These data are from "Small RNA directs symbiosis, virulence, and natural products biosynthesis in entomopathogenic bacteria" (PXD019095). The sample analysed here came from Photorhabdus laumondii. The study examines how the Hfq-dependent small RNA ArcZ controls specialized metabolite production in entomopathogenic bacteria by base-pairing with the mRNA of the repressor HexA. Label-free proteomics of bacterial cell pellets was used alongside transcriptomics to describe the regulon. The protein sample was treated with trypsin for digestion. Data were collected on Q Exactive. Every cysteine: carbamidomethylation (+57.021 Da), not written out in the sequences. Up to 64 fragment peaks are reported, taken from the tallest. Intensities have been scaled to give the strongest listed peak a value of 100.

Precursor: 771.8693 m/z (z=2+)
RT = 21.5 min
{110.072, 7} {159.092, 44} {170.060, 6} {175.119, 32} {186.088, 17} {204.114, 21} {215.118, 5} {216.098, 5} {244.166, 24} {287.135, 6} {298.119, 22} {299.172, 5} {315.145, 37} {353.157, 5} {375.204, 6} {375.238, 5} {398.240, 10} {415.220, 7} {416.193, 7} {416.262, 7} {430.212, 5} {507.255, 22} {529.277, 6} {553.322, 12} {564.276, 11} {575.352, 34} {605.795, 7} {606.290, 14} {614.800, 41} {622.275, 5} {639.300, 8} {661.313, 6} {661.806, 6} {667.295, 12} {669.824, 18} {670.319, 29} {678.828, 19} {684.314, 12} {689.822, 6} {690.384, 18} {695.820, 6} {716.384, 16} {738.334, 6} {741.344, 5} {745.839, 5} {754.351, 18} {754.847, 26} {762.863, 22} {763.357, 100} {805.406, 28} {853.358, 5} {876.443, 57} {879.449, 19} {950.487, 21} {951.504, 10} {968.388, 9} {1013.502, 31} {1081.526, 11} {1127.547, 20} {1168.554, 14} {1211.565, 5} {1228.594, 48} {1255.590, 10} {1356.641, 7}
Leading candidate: WQTNHADDSITVR, probability 99%
Cleavages seen: 10 of 12 | Source protein: FMN-dependent NADH:quinone oxidoreductase (azoR, Q7N511) | Protein positions: 29-41 | Protein's organism: Photorhabdus laumondii | Precursor neutral mass: 1541.724 Da | Order not fixed by the main ion series: S9-I10, T11-V12
Annotated peaks: 175.119 [y1] | 375.238 [y3] | 575.352 [y5] | 690.384 [y6] | 805.406 [y7] | 876.443 [y8] | 1013.502 [y9] | 507.255 [y9^2] | 1127.547 [y10] | 564.276 [y10^2] | 1228.594 [y11] | 614.800 [y11^2] | 1356.641 [y12] | 678.828 [y12^2] | 315.145 [b2] | 416.193 [b3] | 667.295 [b5] | 738.334 [b6] | 853.358 [b7] | 968.388 [b8] | 430.212 [y8-NH3^2] | 1211.565 [y11-NH3] | 605.795 [y11-H2O^2] | 606.290 [y11-NH3^2] | 669.824 [y12-H2O^2] | 670.319 [y12-NH3^2] | 298.119 [b2-NH3] | 639.300 [a5] | 762.863 [parent-H2O^2] | 763.357 [parent-NH3^2] | 216.098 [internal TN] | 353.157 [internal TNH] | 110.072 [imm. H] | 159.092 [imm. W]